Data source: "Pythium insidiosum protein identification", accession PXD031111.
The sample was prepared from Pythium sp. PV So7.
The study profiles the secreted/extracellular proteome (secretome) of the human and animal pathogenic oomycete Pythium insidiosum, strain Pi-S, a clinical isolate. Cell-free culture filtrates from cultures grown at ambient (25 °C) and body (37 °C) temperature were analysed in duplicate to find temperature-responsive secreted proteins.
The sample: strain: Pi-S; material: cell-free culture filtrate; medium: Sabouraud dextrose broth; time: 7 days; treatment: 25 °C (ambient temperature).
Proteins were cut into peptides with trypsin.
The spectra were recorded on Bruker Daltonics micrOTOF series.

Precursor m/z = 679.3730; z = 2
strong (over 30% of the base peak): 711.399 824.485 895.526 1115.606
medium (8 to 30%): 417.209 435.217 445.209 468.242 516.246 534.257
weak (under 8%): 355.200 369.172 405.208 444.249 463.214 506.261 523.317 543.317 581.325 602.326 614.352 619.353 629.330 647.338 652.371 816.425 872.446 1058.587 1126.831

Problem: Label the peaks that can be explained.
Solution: y3-H2O+ 355.200, y4+ 444.249, b4-H2O+ 445.209, b4+ 463.214, int. PAVAE 468.242, a5+ 506.261, b5-H2O+ 516.246, b5+ 534.257, y5+ 543.317, y6+ 614.352, b6-H2O+ 629.330, b6+ 647.338, y7+ 711.399, y8+ 824.485, y9+ 895.526, y10+ 1058.587, y11+ 1115.606

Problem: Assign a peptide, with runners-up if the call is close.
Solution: ELGYALPAVAEPK, confident

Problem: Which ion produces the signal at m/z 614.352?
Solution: Identity of m/z 614.352: y6+ - the last 6 residues (AVAEPK), charge 1+.

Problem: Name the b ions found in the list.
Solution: b4, b5 and b6.

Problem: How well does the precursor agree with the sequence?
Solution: +1.9 ppm, based on a calculated m/z of 679.3717.

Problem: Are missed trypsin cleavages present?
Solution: No missed sites.